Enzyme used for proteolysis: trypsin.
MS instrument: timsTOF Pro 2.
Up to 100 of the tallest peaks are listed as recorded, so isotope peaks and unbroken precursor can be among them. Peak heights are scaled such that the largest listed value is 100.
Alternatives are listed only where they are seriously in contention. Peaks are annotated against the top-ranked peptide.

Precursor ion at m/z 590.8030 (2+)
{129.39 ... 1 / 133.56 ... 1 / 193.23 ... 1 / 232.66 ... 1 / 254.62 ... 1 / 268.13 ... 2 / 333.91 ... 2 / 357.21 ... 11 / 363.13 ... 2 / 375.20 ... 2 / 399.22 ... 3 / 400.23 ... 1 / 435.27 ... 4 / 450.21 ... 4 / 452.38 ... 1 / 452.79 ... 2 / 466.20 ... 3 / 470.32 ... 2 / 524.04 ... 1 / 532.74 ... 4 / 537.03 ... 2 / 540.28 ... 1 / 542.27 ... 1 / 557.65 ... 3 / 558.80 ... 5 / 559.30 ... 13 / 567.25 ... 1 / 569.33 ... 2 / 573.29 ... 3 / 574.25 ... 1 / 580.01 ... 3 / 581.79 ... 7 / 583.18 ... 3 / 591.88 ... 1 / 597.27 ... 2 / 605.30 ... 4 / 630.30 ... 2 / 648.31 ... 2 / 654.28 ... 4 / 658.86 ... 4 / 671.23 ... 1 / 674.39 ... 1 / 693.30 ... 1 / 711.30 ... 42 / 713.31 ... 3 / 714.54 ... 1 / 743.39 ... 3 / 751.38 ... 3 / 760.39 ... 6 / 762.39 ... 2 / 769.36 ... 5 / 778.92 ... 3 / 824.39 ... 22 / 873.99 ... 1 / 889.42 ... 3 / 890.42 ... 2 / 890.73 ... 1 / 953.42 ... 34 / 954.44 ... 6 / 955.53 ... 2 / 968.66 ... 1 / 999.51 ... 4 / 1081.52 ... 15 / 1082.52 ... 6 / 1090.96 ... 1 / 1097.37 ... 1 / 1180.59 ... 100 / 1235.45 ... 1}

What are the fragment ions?
466.20 (y4) | 567.25 (y5 +T) | 654.28 (y6 +S) | 711.30 (y7 +G) | 824.39 (y8 +I) | 953.42 (y9 +E) | 1081.52 (y10 +K) | 357.21 (b3 +VKE) | 693.30 (y7-18) | 760.39 (y8-64) | 532.74 (y10-17(2+)) | 558.80 (p-64(2+)) | 581.79 (p-18(2+)) | 1180.59 (p) | 1082.52 (y10+i)

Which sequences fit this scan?
VKEIGSTM[+15.9949]SGR (very high)

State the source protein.
Histone deacetylase complex subunit SAP18 (SAP18, O00422), residues 103 to 113.

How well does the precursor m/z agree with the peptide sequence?
By calculation the m/z is 590.8032, which means an error of -0.3 ppm.